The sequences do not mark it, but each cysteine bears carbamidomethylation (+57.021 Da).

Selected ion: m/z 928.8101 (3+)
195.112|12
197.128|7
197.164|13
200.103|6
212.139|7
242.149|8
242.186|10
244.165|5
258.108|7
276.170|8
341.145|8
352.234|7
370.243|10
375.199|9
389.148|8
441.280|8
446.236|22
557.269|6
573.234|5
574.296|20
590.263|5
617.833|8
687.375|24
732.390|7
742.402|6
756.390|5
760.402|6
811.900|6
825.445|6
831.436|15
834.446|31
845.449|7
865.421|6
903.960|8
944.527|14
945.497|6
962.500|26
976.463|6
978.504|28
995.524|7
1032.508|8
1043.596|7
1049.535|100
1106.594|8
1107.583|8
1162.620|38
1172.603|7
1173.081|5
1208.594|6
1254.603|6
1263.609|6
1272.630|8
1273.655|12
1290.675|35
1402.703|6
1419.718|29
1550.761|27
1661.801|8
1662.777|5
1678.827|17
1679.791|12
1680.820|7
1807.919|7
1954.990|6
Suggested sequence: KIQASTMAFKQMEQISQFLQAAER, 99%
Modified residues: none
Chemical formula: C121H198N34O37S2
Precursor error: -0.5 ppm
Protein: Transgelin-2 (TAGLN2, P37802)
Position in protein: 79-102
Species: Homo sapiens
Order taken from the database: K1-I2, S5-M7, A22-R24
Peak assignments:
375.20  y3
446.24  y4
574.30  y5
687.38  y6
834.45  y7
962.50  y8
1049.54  y9
1162.62  y10
1290.68  y11
1419.72  y12
1550.76  y13
1678.83  y14
903.96  y15^2
242.19  b2
370.24  b3
441.28  b4
760.40  b7
831.44  b8
978.50  b9
1106.59  b10
617.83  b11^2
811.90  b14^2
557.27  y5-NH3
1032.51  y9-NH3
1273.66  y11-NH3
1402.70  y12-NH3
1661.80  y14-NH3
1263.61  y22-NH3^2
352.23  b3-H2O
212.14  b4-H2O^2
200.10  QA internal
242.15  IQ internal
258.11  EQ internal
276.17  FK internal
389.15  QME internal

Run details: Species sampled: Homo sapiens. Sample details: clinical group: rheumatoid arthritis; material: CD14+ monocytes; method: LC-MS/MS Q Exactive. Cleavage enzyme: trypsin. Fragmented using HCD.